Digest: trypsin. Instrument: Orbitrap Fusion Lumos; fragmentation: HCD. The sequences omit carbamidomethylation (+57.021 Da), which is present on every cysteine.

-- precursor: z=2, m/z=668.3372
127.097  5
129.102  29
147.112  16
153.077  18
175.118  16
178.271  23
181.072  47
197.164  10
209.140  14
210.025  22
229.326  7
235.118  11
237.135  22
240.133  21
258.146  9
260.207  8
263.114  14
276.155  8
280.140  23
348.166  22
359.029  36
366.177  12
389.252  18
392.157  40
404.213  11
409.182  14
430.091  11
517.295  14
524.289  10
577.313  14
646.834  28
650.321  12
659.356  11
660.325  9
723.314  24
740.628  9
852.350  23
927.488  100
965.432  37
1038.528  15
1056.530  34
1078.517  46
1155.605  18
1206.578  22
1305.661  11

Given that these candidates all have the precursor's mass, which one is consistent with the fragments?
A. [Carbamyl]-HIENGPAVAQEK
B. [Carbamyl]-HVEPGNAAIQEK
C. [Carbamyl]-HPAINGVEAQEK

Choice B, [Carbamyl]-HVEPGNAAIQEK. Series b and y, matched ions: 5 for A, 10 for B and 5 for C.

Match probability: 90%
Explained peaks:
y1-H2O	129.10
y1	147.11
a1	153.08
b1	181.07
y2-H2O	258.15
y2	276.16
b2	280.14
y3	404.21
b3	409.18
y4	517.30
y9	927.49
y10-H2O	1038.53
y10	1056.53
y11	1155.61